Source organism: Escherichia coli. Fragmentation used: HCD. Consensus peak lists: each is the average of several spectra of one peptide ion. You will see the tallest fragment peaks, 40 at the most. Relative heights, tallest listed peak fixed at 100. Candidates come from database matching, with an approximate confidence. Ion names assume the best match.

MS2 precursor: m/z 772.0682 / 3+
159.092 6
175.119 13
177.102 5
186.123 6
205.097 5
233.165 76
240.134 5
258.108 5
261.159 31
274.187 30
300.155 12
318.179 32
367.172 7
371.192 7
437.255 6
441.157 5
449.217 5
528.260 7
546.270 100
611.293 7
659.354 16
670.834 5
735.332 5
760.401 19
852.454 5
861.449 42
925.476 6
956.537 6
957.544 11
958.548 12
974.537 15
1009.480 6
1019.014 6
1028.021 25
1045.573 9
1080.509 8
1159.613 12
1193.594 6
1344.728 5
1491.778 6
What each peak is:
186.12	y2-H2O
233.17	a2
261.16	b2
318.18	b3
528.26	internal PMGGGK
925.48	y18^2+
1019.01	b19-NH3^2+
1344.73	y14
1491.78	y15
Call: FLGFEQTFKNALTTLPMGGGKG
Reliability: 60%
Lower-ranked matches: something unlisted (40%)